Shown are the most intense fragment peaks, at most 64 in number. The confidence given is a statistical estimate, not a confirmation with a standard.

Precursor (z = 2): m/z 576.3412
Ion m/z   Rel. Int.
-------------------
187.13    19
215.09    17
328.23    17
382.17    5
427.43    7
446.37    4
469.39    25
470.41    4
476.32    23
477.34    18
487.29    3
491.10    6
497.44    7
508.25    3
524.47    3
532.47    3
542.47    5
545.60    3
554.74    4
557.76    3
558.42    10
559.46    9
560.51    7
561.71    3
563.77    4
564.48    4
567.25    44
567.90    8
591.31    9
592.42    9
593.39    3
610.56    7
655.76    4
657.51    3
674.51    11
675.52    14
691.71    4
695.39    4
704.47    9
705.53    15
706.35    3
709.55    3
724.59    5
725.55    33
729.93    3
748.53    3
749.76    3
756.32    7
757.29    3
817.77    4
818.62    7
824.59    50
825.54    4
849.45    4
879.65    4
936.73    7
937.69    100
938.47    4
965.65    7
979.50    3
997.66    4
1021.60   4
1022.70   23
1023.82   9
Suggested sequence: TIIVDLDGAVK(+8) - 99%
Mods: a heavy SILAC label on K11
Formula: C45[13C]6H90N10[15N]2O17
Error: -0.9 ppm
Explained intensity: 52%
Protein match: Uncharacterized protein (NWMN_2048, A0A0H3KI18)
Residues: 85-95
Taxon: Staphylococcus aureus
Measured neutral mass: 1150.668 Da
Residues the ladder does not order: T1-I2, D7-V10
Annotation:
y5	497.44
y6	610.56
y7	725.55
y8	824.59
y9	937.69
y9^2	469.39
b2	215.09
b3	328.23
b4	427.43
b5	542.47
b10	997.66
b5-H2O	524.47
a2	187.13
precursor-H2O^2	567.25
y8 iso1	825.54

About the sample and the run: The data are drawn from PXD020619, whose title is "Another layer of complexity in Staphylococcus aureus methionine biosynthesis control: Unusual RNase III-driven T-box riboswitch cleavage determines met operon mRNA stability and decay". The sample is from Staphylococcus aureus subsp. aureus str. Newman. Proteins were cut into peptides with trypsin. How were the ions fragmented? By CID. Fragment tolerance: 0.5 m/z.